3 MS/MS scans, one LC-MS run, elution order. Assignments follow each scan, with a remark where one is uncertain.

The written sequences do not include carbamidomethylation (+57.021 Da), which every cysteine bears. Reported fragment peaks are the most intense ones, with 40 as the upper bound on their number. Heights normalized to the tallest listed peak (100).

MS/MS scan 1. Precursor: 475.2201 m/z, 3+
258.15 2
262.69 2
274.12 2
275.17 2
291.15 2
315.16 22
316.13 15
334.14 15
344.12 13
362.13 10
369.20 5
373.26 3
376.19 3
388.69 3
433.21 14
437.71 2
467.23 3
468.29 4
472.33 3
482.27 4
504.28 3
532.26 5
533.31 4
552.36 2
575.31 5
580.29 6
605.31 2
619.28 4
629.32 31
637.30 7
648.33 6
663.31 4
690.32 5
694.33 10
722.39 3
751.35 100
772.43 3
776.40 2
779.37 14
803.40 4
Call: no confident match

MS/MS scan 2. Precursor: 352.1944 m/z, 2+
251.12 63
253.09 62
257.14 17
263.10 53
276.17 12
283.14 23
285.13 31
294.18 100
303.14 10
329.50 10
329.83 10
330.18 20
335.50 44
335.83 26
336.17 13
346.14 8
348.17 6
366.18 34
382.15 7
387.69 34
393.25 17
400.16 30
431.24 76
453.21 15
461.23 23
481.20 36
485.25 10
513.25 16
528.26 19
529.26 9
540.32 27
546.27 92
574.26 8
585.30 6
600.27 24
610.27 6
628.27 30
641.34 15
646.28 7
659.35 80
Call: no peptide assigned

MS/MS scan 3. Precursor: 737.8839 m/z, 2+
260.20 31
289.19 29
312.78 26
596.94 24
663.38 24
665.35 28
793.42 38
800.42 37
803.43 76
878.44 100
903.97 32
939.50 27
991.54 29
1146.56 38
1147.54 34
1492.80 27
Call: no peptide assigned

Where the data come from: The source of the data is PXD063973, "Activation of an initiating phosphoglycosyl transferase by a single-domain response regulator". The sample comes from Myxococcus xanthus DK 1622. Cells grown exponentially in 1% CTT broth; whole-cell SLS lysis, trypsin digest and DIA, or biotin labelling, streptavidin pull-down and on-bead digest with DDA; nanoLC C18, Orbitrap Exploris 480, HCD. Conditions of this sample: strain: DK1622 background; material: cells. Protease for the digest: trypsin. Fragmentation was carried out by HCD, with Orbitrap Exploris 480 as the instrument.